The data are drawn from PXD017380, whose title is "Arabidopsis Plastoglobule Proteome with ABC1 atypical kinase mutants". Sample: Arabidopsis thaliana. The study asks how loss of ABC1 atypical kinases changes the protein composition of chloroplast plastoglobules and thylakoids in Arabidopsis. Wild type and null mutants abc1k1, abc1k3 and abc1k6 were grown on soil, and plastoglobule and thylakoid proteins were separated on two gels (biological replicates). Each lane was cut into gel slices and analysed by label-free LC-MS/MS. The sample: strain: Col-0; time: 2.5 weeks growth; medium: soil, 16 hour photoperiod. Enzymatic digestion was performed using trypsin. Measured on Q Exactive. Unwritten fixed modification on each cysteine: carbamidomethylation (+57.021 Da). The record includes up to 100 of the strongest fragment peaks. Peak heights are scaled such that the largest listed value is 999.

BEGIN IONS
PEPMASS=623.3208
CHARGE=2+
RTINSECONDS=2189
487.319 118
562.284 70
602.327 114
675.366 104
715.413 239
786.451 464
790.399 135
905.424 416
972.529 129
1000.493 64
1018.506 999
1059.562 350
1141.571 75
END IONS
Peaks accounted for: y_5 at 562.284, y_6 at 675.366, y_7 at 790.399, y_8 at 905.424, y_9 at 1018.506, y_9-H2O at 1000.493
What it could be:
1. NILDDLNEATK (prob. 0.99)
Modified residues: none
Chemical formula: C52H88N14O21
Share of listed intensity explained: 55%
Backbone bonds with an ion: 5 of 10
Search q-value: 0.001
Peptide ends: one end was not made by the enzyme